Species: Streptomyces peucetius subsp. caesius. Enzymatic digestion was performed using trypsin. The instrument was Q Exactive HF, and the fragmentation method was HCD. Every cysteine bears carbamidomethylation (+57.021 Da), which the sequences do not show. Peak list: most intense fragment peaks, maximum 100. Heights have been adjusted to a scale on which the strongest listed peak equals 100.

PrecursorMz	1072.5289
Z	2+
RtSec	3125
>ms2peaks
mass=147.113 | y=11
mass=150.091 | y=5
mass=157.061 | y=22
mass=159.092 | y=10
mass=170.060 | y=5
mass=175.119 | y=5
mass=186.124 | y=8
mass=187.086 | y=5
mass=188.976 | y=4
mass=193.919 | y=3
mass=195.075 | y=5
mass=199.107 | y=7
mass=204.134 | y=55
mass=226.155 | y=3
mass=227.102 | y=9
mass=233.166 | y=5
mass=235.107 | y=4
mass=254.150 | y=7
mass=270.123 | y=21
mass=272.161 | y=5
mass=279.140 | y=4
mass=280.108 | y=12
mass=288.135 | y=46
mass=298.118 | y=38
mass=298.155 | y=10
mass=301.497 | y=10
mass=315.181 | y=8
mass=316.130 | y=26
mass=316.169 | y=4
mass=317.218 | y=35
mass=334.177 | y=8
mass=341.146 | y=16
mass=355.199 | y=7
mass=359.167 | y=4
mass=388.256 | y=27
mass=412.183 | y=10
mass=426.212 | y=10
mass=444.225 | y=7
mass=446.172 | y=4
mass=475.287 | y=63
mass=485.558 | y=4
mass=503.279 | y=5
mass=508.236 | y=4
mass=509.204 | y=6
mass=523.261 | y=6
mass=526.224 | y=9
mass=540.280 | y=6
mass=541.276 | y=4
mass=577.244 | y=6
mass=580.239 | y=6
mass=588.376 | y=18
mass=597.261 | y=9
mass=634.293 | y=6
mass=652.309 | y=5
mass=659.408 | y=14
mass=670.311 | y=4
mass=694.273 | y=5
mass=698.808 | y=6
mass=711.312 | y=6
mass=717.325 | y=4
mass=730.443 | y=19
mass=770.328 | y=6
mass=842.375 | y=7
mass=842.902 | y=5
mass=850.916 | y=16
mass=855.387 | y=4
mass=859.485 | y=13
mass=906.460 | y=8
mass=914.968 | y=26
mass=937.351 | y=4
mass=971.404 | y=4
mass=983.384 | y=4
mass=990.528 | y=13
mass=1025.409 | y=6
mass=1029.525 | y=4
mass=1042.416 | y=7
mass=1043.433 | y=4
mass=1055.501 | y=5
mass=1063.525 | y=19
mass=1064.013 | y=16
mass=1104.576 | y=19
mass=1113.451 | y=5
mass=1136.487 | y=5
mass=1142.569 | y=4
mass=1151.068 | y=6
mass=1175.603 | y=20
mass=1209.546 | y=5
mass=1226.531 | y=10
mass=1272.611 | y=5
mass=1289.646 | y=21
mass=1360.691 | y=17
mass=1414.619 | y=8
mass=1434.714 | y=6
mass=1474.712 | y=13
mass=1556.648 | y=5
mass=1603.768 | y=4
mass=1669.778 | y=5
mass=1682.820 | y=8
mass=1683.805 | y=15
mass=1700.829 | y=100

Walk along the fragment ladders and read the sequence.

Precursor at m/z 1072.5289 and 2+, hence neutral mass 2143.043 Da.

y series, C-terminal end first, starting from the mass of water plus a proton (19.018):
y1 147.113: +128.095 = K
y2 204.134: +57.021 = G
y3 317.218: +113.084 = L/I
y4 388.256: +71.038 = A
y5 475.287: +87.031 = S
y6 588.376: +113.089 = L/I
y7 659.408: +71.032 = A
y8 730.443: +71.035 = A
y9 859.485: +129.042 = E
y10 990.528: +131.043 = M
y11 1104.576: +114.048 = N
y12 1175.603: +71.027 = A
y13 1289.646: +114.043 = N
y14 1360.691: +71.045 = A
y16 1603.768: +243.077 = a gap that may be D + Q, or E + N (this step gives no order)
y17 1700.829: +97.061 = P
From: last y ion; to: whole peptide (MH+); difference: 443.22 = a gap, left open

With a proton (1.007) as the starting point, the b ladder from the N-terminus reads:
b2 316.130: +315.123 = a gap that may be E + W (this step gives no order)
b3 444.225: +128.095 = K
b4 541.276: +97.051 = P
b5 670.311: +129.035 = E
b7 855.387: +185.076 = a gap that may be A + N, or G + Q (this step gives no order)

The complement of y 1360.691 lies 114.06 from b 670.311: N

Reading, N- to C-terminus: [gap 315.123]KPENANANMEAALSALGK (unresolved stretches are given as masses). Each L may be isoleucine.

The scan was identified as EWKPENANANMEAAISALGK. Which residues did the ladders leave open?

315.123: EW, 315.122 by calculation
The peptide's calculated mass is 2143.037 Da.

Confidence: 0.99
Labelled peaks: y17 at 1700.829, y5 at 475.287, y2 at 204.134, a2 at 288.135, b2-H2O at 298.118, y3 at 317.218, y4 at 388.256, b2 at 316.130, y18^2 at 914.968, y13 at 1289.646, y12 at 1175.603, y11 at 1104.576, y8 at 730.443, precursor-H2O^2 at 1063.525, y6 at 588.376, y14 at 1360.691, PEN internal at 341.146, y17^2 at 850.916, precursor-NH3^2 at 1064.013, y17-NH3 at 1683.805, y7 at 659.408, y15 at 1474.712, y10 at 990.528, y9 at 859.485, y1 at 147.113, b3-H2O at 426.212, PENA internal at 412.183, W immonium at 159.092, PENANA internal at 597.261, PENAN internal at 526.224, PE internal at 227.102, y2-H2O at 186.124, WK internal at 315.181, y17-H2O at 1682.820, b12 at 1414.619, y18-NH3^2 at 906.460, AIS-H2O internal at 254.150, b3 at 444.225, PE-CO internal at 199.107, KPE internal at 355.199, b4-H2O at 523.261, b14-NH3^2 at 770.328, b12-H2O^2 at 698.808, b15 at 1669.778, y13-NH3 at 1272.611, b5-H2O at 652.309, AIS internal at 272.161, y16 at 1603.768, ANME internal at 446.172, b7 at 855.387, b5 at 670.311, b4 at 541.276, KP internal at 226.155